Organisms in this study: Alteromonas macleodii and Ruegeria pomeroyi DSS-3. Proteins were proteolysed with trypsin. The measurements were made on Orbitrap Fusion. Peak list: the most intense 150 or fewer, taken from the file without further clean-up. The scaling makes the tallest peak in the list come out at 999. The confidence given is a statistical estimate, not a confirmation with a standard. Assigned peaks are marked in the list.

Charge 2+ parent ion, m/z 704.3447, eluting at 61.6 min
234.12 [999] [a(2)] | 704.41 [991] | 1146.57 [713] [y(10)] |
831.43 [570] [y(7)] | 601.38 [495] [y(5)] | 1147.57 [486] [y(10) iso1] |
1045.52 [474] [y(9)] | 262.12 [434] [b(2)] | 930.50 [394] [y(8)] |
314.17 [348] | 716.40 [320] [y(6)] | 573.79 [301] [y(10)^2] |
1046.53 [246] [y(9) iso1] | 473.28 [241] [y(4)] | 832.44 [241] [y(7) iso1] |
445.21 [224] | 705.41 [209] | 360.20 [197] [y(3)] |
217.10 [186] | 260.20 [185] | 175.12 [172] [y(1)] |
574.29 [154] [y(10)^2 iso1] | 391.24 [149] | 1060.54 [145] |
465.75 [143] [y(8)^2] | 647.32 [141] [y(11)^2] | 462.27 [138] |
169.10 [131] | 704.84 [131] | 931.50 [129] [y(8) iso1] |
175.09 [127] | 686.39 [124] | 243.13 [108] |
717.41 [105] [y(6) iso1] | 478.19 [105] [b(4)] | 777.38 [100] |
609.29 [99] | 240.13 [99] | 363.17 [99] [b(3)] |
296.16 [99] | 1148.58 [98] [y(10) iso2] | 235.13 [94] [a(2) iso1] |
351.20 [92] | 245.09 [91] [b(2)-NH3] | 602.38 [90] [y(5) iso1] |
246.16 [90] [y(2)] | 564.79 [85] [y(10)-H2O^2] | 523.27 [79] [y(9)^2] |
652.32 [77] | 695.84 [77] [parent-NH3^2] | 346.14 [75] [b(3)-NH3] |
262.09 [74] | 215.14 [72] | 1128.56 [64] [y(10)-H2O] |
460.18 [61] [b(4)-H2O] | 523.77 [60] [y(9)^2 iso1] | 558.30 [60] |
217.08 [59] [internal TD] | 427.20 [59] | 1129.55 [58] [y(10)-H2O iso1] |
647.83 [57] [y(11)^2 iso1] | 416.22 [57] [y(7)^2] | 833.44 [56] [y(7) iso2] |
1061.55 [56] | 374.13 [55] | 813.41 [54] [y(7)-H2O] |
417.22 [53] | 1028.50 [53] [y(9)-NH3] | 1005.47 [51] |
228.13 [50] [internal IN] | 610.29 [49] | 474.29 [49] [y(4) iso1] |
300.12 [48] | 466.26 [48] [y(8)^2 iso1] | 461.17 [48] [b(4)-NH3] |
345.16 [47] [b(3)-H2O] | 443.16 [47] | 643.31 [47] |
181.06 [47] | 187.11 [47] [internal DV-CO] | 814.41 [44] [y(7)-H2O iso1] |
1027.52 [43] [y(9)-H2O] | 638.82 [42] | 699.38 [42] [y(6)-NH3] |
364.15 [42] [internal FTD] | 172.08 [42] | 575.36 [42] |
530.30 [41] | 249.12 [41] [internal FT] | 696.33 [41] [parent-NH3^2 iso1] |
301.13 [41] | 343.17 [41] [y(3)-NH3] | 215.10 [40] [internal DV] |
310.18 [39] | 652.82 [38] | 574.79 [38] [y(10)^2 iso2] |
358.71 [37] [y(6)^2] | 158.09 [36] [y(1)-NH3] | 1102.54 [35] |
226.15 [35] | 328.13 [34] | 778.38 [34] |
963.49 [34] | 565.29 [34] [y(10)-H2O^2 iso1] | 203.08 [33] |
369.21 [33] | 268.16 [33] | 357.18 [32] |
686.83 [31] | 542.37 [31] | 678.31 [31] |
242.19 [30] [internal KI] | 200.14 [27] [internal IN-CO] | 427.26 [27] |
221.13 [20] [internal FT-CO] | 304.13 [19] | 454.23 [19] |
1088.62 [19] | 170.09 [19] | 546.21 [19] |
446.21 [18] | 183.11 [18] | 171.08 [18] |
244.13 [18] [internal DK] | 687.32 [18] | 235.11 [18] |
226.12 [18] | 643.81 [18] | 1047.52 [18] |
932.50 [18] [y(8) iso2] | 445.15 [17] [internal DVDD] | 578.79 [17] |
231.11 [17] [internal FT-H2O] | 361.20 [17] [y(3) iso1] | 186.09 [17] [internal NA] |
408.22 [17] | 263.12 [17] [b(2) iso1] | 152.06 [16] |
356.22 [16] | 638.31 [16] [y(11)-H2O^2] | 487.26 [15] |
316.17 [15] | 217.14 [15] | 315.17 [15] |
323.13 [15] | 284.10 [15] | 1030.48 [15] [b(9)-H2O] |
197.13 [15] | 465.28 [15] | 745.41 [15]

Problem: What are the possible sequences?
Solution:
1) NFTDVDDKINAR - 0.99

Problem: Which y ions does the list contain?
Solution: y1, y2, y3, y4, y5, y6, y7, y8, y9, y10 and y11.

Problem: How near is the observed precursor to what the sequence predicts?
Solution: Theory gives m/z 704.3468; the error is then -3.0 ppm.

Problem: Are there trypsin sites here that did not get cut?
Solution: 1, located after K8.